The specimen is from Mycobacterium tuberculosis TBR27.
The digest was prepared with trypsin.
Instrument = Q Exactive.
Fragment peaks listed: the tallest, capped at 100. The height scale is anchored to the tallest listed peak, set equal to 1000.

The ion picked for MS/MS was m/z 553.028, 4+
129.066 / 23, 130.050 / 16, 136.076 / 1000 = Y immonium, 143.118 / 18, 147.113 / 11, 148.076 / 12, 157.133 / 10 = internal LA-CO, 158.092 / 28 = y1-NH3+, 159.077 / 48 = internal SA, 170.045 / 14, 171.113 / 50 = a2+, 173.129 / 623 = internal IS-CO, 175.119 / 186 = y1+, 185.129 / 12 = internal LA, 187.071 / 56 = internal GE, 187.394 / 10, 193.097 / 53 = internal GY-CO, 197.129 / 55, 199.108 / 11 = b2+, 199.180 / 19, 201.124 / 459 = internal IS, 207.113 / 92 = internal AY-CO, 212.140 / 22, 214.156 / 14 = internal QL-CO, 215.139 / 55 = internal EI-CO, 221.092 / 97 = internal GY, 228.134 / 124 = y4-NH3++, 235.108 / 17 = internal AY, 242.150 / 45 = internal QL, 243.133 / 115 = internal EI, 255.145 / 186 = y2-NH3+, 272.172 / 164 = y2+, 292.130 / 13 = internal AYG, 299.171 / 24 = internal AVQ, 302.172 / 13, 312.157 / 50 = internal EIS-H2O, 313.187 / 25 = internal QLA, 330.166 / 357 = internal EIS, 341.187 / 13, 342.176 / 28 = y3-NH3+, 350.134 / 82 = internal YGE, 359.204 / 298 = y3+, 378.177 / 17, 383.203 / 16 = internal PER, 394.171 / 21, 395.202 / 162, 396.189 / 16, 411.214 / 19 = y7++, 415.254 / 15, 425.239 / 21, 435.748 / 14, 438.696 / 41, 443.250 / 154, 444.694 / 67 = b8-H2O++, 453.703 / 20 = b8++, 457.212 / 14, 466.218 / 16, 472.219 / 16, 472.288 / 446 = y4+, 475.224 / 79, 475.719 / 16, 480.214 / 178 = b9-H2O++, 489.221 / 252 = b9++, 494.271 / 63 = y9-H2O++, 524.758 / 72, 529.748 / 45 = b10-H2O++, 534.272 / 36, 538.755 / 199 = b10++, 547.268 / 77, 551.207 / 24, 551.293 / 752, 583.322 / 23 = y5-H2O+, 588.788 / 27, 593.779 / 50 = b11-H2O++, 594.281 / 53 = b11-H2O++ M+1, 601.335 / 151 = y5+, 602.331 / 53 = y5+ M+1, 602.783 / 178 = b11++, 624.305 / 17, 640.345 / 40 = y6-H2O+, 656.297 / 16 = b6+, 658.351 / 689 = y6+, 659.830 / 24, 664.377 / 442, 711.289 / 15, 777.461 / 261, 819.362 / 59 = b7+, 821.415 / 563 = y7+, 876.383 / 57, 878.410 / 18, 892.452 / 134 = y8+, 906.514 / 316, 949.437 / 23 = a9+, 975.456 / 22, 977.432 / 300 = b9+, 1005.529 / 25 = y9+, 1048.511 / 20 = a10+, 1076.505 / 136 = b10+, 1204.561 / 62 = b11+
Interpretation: TPERDGYSAVQLAYGEISPR
Estimated confidence: very strong
Mods: none; Formula: C96H149N27O33; Theoretical neutral mass: 2208.0811 Da; Intensity explained: 73%; Order not shown by the fragments: T1-P2, E3-G6